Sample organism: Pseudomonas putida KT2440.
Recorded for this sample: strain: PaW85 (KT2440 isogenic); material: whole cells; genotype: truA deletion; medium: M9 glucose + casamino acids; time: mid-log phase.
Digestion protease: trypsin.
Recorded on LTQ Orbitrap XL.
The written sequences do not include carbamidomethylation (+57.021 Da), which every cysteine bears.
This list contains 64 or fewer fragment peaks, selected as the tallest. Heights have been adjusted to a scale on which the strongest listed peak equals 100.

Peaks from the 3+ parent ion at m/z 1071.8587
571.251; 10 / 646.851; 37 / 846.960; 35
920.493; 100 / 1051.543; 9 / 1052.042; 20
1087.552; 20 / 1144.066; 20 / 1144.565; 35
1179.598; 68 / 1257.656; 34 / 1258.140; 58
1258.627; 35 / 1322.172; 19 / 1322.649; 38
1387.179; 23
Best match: [Gln->pyro-Glu]-QMAKEEGVANAFDFPGFVPAYIRPLFCR 90%
Elemental formula: C149H217N37O39S2; Theoretical neutral mass: 3212.5576 Da; Bonds covered: 8 of 27; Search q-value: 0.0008; Protein: Urocanate hydratase (hutU, Q88CZ6); Location: 329-356; Precursor neutral mass: 3212.554 Da; Order taken from the database: Q1-E5, G7-V8, N10-A11, F12-D13, P15-V18, P19-R28
Annotation:
| m/z | ion |
|---|---|
| 920.493 | y15^2+ |
| 1179.598 | y20^2+ |
| 646.851 | y10^2+ |
| 846.960 | y14^2+ |
| 1144.565 | y19^2+ M+1 |
| 1257.656 | y22^2+ |
| 1144.066 | y19^2+ |
| 1052.042 | y17^2+ M+1 |
| 1322.172 | y23^2+ |
| 571.251 | b5 |
| 1051.543 | y17^2+ |